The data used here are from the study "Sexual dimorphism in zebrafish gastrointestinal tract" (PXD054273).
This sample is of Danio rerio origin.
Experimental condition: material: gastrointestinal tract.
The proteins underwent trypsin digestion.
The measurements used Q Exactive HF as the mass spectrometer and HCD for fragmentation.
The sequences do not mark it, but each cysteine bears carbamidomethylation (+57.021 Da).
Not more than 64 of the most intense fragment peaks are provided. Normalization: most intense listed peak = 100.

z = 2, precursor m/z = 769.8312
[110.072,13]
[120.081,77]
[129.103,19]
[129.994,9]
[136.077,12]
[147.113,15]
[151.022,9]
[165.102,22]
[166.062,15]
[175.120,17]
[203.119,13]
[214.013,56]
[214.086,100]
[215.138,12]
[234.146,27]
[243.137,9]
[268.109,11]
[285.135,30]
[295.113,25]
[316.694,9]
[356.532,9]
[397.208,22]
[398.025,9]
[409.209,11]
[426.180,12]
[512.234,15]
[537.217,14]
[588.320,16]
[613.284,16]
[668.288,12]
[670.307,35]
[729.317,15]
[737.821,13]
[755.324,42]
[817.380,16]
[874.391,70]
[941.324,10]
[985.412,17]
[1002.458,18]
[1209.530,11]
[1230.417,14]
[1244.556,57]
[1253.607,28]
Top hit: FM[Oxidation]NQQGFGTDYSK - secure
Chemical formula: C67H95N17O23S | Calculated monoisotopic mass: 1537.6507 Da | Matched intensity: 45% | Bonds covered: 10 of 12 | Source protein: Beta-hexosaminidase (hexb, A0A8M2BJ34) | Residues: 353-365 | Protein's organism: Danio rerio
Interpreted peaks: [(120.081, "imm(F)"), (129.103, "y1-H2O"), (136.077, "imm(Y)"), (147.113, "y1"), (234.146, "y2"), (295.113, "b2"), (397.208, "y3"), (512.234, "y4"), (537.217, "b4"), (613.284, "y5"), (670.307, "y6"), (817.380, "y7"), (874.391, "y8"), (1002.458, "y9"), (1244.556, "y11")]